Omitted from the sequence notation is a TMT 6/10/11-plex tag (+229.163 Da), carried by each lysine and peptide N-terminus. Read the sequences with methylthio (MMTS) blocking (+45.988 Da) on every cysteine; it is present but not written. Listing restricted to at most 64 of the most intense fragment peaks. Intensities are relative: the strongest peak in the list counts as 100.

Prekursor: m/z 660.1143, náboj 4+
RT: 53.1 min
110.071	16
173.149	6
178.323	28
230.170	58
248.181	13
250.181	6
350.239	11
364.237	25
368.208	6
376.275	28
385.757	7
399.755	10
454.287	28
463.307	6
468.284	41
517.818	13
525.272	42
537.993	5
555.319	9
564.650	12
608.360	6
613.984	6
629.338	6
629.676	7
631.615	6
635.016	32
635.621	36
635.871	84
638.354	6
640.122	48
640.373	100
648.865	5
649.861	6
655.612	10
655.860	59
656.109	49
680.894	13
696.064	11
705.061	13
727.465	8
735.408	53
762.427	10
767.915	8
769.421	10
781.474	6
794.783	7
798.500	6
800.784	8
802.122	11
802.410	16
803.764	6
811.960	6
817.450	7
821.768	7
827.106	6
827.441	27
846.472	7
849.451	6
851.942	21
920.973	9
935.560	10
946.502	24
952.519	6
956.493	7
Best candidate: LRVEAHVY[Phospho]GKPNPICK, 99%
Modified residues: phosphorylation on Y8 | Molecular formula: C107[13C]12H197N27[15N]3O30PS2 | Monoisotopic mass: 2636.4305 Da | Error: -0.9 ppm | Share of listed intensity explained: 62% | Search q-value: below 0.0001 | Protein match: Titin (Ttn, A2ASS6) | Position in protein: 20705-20720 | Stretches of unproven order: L1-R2, V3-E4, G9-K10
Ion assignments:
110.071,immonium H
230.170,cleaved tag
250.181,b2^2
364.237,b4^2
368.208,y4^2
376.275,y1
399.755,b5^2
468.284,b6^2
517.818,b7^2
525.272,y2
564.650,b10^3
613.984,y11^3
635.016,b12^3
635.621,precursor-H3PO4^4
635.871,precursor-H3PO4^4 isotope
638.354,y3
655.612,precursor-H2O^4
655.860,precursor-NH3^4
656.109,precursor-NH3^4 isotope
680.894,y8^2
705.061,b14^3
727.465,b4
735.408,y4
781.474,b5-NH3
798.500,b5
802.410,y9^2
846.472,b10^2
849.451,y5
851.942,y10^2
935.560,b6
946.502,y6

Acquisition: Species sampled: Mus musculus. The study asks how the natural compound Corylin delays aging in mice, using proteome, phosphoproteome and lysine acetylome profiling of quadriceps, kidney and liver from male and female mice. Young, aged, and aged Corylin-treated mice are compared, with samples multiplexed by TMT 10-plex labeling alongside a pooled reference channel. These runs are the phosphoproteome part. Sample conditions: strain: C57BL/6J; material: quadriceps muscle; extract: TiO2 phosphopeptide enrichment (acetyl-lysine flow-through); sex: female; mixed groups: young, aged, aged + Corylin, pooled reference. The peptides come from proteins digested with trypsin. Run on Orbitrap Fusion Lumos.